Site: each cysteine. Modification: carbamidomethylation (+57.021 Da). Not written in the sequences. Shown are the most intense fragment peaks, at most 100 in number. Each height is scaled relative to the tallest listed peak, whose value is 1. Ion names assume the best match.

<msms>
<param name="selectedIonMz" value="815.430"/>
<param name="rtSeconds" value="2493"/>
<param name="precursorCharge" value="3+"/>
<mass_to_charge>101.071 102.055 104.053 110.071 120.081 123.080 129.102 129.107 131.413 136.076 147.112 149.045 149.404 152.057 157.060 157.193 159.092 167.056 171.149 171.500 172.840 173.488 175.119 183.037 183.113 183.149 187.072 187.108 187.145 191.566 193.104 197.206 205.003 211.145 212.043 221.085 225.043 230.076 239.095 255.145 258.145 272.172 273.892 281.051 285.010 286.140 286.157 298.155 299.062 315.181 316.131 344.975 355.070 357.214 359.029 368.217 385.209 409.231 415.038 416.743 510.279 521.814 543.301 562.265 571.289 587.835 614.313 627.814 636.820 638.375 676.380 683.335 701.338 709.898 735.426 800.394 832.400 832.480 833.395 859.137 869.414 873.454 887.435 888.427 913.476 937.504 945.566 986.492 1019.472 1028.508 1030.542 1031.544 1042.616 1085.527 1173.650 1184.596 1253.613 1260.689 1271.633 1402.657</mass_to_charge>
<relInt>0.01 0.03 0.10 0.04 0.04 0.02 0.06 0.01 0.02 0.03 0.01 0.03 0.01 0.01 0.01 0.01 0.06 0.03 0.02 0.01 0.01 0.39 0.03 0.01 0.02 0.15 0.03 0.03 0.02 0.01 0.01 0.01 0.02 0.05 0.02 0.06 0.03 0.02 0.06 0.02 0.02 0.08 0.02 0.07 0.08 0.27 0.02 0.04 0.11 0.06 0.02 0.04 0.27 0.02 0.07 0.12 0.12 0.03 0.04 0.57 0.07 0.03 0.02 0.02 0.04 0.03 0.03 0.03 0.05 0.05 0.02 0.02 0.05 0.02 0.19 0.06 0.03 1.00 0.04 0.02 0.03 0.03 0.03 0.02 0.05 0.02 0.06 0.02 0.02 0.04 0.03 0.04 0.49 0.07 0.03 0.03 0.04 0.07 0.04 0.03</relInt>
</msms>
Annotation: y7 (832.480), y7++ (416.743), y9 (1042.616), b3 (286.140), y6 (735.426), internal PI-CO (183.149), b4 (385.209), y6++ (368.217), imm(M) (104.053), y2 (272.172), b10 (1085.527), y4 (510.279), y11 (1260.689), internal WK (315.181), imm(W) (159.092), y8 (945.566), y5 (638.375), b8 (913.476), internal PI (211.145), b12 (1271.633), b12-H2O (1253.613), imm(H) (110.071), b9 (1028.508), b5 (571.289), b13 (1402.657), y3 (409.231), y18++ (1030.542), b2 (187.072), y9++ (521.814), b11 (1184.596), y16++ (873.454), y10 (1173.650), internal VS (187.108), y1 (175.119), a4 (357.214), y17++ (937.504), internal SMP (316.131), a3 (258.145), internal VW (286.157), y2-NH3 (255.145)
Best candidate: ADVVWKDVDGVSMPIPPKTHPR
Estimated probability: 0.99
Molecular formula: C110H174N30O31S; Bonds covered: 19 of 21; Residues whose order the peaks leave open: A1-D2, D7-V8

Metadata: Proteins were proteolysed with trypsin. Measured on Orbitrap Fusion (HCD).